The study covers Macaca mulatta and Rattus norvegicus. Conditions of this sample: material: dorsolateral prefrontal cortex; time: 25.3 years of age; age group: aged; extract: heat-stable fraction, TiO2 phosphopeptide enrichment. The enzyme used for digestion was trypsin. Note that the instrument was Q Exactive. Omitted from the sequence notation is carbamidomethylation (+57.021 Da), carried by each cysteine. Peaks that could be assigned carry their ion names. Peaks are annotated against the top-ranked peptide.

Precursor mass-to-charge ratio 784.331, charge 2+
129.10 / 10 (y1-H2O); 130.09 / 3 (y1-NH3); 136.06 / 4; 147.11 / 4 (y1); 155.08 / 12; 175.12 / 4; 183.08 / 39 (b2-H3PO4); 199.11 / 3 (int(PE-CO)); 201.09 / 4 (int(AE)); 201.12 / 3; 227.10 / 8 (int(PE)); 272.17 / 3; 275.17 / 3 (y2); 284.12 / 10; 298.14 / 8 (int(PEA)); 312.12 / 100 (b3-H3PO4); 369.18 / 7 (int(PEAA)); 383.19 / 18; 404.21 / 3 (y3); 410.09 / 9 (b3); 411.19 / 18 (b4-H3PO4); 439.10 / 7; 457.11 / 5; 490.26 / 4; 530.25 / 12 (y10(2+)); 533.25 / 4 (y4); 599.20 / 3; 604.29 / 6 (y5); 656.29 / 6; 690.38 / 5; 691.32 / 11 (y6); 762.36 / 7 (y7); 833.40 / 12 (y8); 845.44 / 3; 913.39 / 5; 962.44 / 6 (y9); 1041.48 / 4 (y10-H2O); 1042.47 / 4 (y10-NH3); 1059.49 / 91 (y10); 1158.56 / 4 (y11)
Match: [+42.0106]-S[+79.9663]AEVPEAASAEEQK (99%)
Modified residues: acetylation on the N-terminus and phosphorylation on S1
Molecular formula: C61H99N16O30P
Calculated monoisotopic mass: 1566.6451 Da
Bonds covered: 11 of 13
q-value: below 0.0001
Measured neutral mass: 1566.647 Da